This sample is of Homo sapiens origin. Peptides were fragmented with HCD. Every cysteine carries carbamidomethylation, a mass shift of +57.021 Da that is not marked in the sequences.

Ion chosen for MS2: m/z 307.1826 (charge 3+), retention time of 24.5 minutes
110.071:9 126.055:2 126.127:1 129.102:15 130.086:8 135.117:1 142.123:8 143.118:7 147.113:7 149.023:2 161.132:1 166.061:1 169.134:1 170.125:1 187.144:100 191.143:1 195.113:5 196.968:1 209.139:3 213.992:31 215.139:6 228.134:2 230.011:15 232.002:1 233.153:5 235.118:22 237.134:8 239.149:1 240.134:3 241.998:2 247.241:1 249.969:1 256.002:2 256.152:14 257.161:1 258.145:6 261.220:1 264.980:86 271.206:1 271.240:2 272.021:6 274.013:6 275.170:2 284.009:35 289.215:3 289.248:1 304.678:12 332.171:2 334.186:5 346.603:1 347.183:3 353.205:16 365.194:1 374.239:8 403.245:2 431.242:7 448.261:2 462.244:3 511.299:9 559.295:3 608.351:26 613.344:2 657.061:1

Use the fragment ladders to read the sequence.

Precursor neutral mass is 918.526 Da (m/z 307.1826, charge state 3+).

y series, C-terminal end first, starting from the mass of water plus a proton (19.018):
y1 147.113: +128.095 = K
y2 275.170: +128.057 = Q
y3 374.239: +99.069 = V
y4 511.299: +137.060 = H
y5 608.351: +97.052 = P
Remainder from the last y ion to MH+: 311.18 = an unresolved gap

These singly charged ions give only part of the sequence: <gap 311.18>PHVQK.

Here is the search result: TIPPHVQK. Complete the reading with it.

The gap of 311.18 is TIP, calculated 311.185.
Total: 918.529 Da calculated, 918.526 Da from the precursor.

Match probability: 0.99
Peak labels: {"147.113": "y1", "275.170": "y2", "374.239": "y3", "511.299": "y4", "256.152": "y4^2", "608.351": "y5", "304.678": "y5^2", "353.205": "y6^2", "215.139": "b2", "129.102": "y1-H2O", "130.086": "y1-NH3", "257.161": "y2-H2O", "258.145": "y2-NH3", "187.144": "a2", "195.113": "PP internal", "209.139": "HV-CO internal", "228.134": "VQ internal", "235.118": "PH internal", "237.134": "HV internal", "332.171": "PPH internal", "334.186": "PHV internal", "365.194": "HVQ internal", "431.242": "PPHV internal", "462.244": "PHVQ internal", "559.295": "PPHVQ internal", "110.071": "immonium H"}